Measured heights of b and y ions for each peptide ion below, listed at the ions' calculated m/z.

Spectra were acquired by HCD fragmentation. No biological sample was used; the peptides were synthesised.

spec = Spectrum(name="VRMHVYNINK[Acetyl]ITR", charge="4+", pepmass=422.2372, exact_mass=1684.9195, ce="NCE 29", peakList={276.167: (100, "y2"), 450.729: (82, "b7++"), 389.251: (46, "y3"), 524.276: (35, "b4"), 564.293: (29, "b9++"), 623.345: (20, "b5"), 175.119: (19, "y1"), 559.356: (19, "y4"), 507.271: (17, "b8++"), 312.176: (13, "b5++"), 393.708: (13, "b6++"), 433.233: (13, "b10+++"), 900.451: (12, "b7"), 786.408: (10, "b6"), 673.399: (9, "y5"), 262.642: (8, "b4++"), 649.345: (7, "b10++"), 280.182: (5, "y4++"), 195.129: (2, "y3++"), 256.177: (2, "b2")})

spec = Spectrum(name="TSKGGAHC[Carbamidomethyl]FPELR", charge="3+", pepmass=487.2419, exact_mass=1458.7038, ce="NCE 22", peakList={514.298: (100, "y4"), 572.272: (98, "y10++"), 636.319: (84, "y11++"), 586.761: (70, "b11++"), 473.714: (69, "b9++"), 288.203: (68, "y2"), 400.179: (65, "b8++"), 661.367: (49, "y5"), 821.397: (42, "y6"), 639.321: (38, "b7"), 374.203: (34, "b4"), 411.202: (30, "y6++"), 320.164: (29, "b7++"), 679.835: (23, "y12++"), 189.087: (19, "b2"), 479.732: (9, "y7++"), 175.119: (5, "y1"), 257.653: (5, "y4++")})

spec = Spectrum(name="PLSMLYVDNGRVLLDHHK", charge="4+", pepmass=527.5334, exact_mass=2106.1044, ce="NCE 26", peakList={652.347: (100, "y11++"), 701.881: (58, "y12++"), 542.301: (43, "b5"), 783.413: (31, "y13++"), 705.364: (28, "b6"), 594.833: (19, "y10++"), 839.955: (18, "y14++"), 429.217: (14, "b4"), 211.144: (13, "b2"), 468.257: (13, "y12+++"), 421.231: (8, "y3"), 632.996: (8, "y16+++"), 147.113: (7, "y1"), 298.176: (6, "b3"), 522.611: (6, "y13+++"), 560.306: (6, "y14+++"), 536.258: (4, "y4"), 649.342: (4, "y5"), 211.119: (3, "y3++"), 284.172: (3, "y2"), 537.812: (3, "y9++"), 435.234: (2, "y11+++"), 509.301: (2, "y8++"), 670.691: (2, "y17+++"), 905.475: (2, "y15++")})

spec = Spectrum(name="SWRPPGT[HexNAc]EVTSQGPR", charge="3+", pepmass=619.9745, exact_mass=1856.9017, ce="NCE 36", peakList={430.220: (100, "b3"), 645.331: (31, "y6"), 744.400: (21, "y7"), 274.119: (19, "b2"), 544.284: (15, "y5"), 329.193: (13, "y3"), 175.119: (9, "y1"), 457.252: (7, "y4"), 681.347: (7, "b6"), 527.273: (6, "b4"), 873.442: (6, "y8"), 272.172: (3, "y2")})

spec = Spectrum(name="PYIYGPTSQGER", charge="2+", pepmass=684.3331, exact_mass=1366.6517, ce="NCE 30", peakList={994.459: (100, "y9"), 261.123: (98, "b2"), 831.396: (75, "y8"), 1107.543: (56, "y10"), 774.374: (38, "y7"), 374.207: (34, "b3"), 1270.606: (15, "y11"), 537.271: (8, "b4"), 175.119: (6, "y1"), 387.691: (5, "y7++"), 576.274: (5, "y5"), 497.733: (4, "y9++"), 339.164: (3, "y6++"), 416.201: (3, "y8++"), 554.275: (2, "y10++")})

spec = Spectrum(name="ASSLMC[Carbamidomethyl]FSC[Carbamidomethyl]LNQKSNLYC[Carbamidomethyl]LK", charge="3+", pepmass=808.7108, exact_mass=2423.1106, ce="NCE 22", peakList={967.950: (100, "y15++"), 1033.470: (89, "y16++"), 887.934: (40, "y14++"), 814.400: (34, "y13++"), 1133.528: (16, "y18++"), 359.193: (13, "b4"), 1090.012: (13, "y17++"), 490.233: (10, "b5"), 770.884: (10, "y12++"), 634.327: (9, "y10++"), 159.076: (7, "b2"), 246.108: (6, "b3"), 897.450: (5, "y7"), 420.228: (4, "y3"), 583.291: (4, "y4"), 690.869: (4, "y11++"), 696.375: (4, "y5"), 650.264: (3, "b6"), 147.113: (2, "y1"), 260.197: (2, "y2"), 513.276: (2, "y8++"), 577.305: (2, "y9++"), 810.418: (2, "y6"), 1177.044: (2, "y19++"), 921.421: (1, "b16++"), 1139.510: (1, "b19++"), 1267.646: (1, "y10")})

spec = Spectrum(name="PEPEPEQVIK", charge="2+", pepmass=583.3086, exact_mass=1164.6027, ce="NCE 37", peakList={713.419: (100, "y6"), 227.103: (92, "b2"), 939.515: (48, "y8"), 147.113: (16, "y1"), 487.324: (13, "y4"), 357.213: (12, "y6++"), 842.462: (11, "y7"), 453.198: (10, "b4"), 260.197: (9, "y2"), 359.265: (7, "y3"), 616.366: (5, "y5"), 1068.557: (4, "y9"), 324.155: (3, "b3"), 679.293: (3, "b6"), 807.352: (3, "b7")})

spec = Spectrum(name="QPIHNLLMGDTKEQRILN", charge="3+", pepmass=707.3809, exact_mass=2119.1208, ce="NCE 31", peakList={501.291: (100, "y8++"), 772.431: (70, "y6"), 133.061: (32, "y1"), 643.389: (32, "y5"), 822.941: (30, "y14++"), 450.767: (25, "y7++"), 652.835: (20, "y11++"), 900.526: (20, "y7"), 891.470: (18, "y15++"), 587.315: (16, "y10++"), 709.377: (16, "y12++"), 1173.622: (14, "y10"), 226.119: (11, "b2"), 765.919: (11, "y13++"), 948.012: (11, "y16++"), 1304.663: (11, "y11"), 246.145: (9, "y2"), 515.330: (9, "y4"), 1001.574: (7, "y8"), 339.203: (5, "b3"), 558.804: (5, "y9++"), 996.538: (5, "y17++"), 1116.601: (5, "y9"), 703.389: (2, "b6")})

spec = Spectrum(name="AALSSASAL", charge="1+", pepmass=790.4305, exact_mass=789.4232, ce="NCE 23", peakList={659.336: (100, "b8"), 501.267: (75, "b6"), 588.299: (57, "b7"), 430.230: (29, "b5"), 535.272: (29, "y6"), 448.240: (22, "y5"), 648.356: (21, "y7"), 343.198: (18, "b4"), 256.166: (11, "b3")})

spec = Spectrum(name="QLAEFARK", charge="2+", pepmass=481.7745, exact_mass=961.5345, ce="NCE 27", peakList={721.399: (100, "y6"), 521.319: (43, "y4"), 408.722: (31, "b7++"), 650.362: (31, "y5"), 361.203: (24, "y6++"), 242.150: (19, "b2"), 374.251: (15, "y3"), 834.483: (11, "y7"), 313.187: (7, "b3"), 147.113: (6, "y1"), 417.745: (6, "y7++"), 303.214: (5, "y2"), 325.685: (5, "y5++"), 442.230: (1, "b4")})

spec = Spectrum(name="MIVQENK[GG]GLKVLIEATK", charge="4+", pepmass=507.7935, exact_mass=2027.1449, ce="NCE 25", peakList={595.347: (100, "y15+++"), 633.042: (29, "y16+++"), 778.954: (22, "y13++"), 842.983: (21, "y14++"), 245.132: (18, "b2"), 536.342: (14, "y10++"), 562.325: (13, "y14+++"), 561.324: (11, "y5"), 448.240: (8, "y4"), 674.408: (6, "y6"), 714.433: (6, "y12++"), 147.113: (4, "y1"), 773.477: (4, "y7"), 319.198: (3, "y3"), 628.345: (3, "b10++"), 657.411: (3, "y11++"), 677.879: (3, "b11++"), 734.421: (3, "b12++"), 892.517: (3, "y15++"), 344.200: (2, "b3"), 451.289: (2, "y8++"), 452.255: (1, "b11+++"), 476.624: (1, "y12+++")})

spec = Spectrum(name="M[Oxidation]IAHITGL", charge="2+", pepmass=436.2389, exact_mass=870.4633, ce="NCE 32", peakList={132.102: (100, "y1"), 189.123: (96, "y2"), 469.223: (75, "b4"), 332.164: (34, "b3"), 290.171: (31, "y3"), 611.351: (21, "y6"), 582.307: (19, "b5"), 261.127: (15, "b2"), 740.376: (13, "b7"), 683.354: (9, "b6"), 540.314: (8, "y5"), 724.435: (4, "y7"), 291.657: (3, "b5++"), 403.255: (3, "y4"), 235.115: (2, "b4++")})

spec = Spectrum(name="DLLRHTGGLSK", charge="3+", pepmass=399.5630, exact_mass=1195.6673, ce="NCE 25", peakList={484.785: (100, "y9++"), 461.272: (26, "y5"), 425.730: (25, "b8++"), 428.243: (18, "y8++"), 525.788: (18, "b10++"), 482.272: (17, "b9++"), 318.185: (16, "b5++"), 147.113: (15, "y1"), 229.118: (13, "b2"), 234.145: (13, "y2"), 562.320: (13, "y6"), 368.709: (11, "b6++"), 635.362: (11, "b5"), 281.663: (10, "y6++"), 498.303: (9, "b4"), 404.250: (8, "y4"), 397.219: (5, "b7++"), 350.193: (4, "y7++"), 541.327: (4, "y10++"), 850.453: (4, "b8"), 347.229: (2, "y3"), 699.378: (1, "y7"), 736.410: (1, "b6")})

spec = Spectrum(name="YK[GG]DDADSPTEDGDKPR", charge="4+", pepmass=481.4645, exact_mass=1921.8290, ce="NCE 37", peakList={687.342: (100, "y6"), 400.267: (96, "y3"), 572.315: (79, "y5"), 507.746: (74, "y9++"), 136.074: (73, "imm. Y"), 917.432: (68, "y8"), 272.172: (65, "y2"), 816.385: (65, "y7"), 459.220: (58, "y8++"), 338.833: (40, "y9+++"), 286.661: (26, "y5++"), 344.175: (23, "y6++"), 175.119: (20, "y1"), 707.299: (20, "b5"), 636.262: (19, "b4"), 822.326: (18, "b6"), 408.696: (16, "y7++"), 406.208: (15, "b2"), 551.262: (13, "y10++"), 521.235: (12, "b3"), 515.294: (9, "y4"), 1014.485: (6, "y9"), 200.637: (4, "y3++"), 318.635: (4, "b4++"), 258.150: (3, "y4++"), 354.153: (3, "b5++"), 909.358: (3, "b7"), 411.667: (2, "b6++"), 608.776: (1, "y11++")})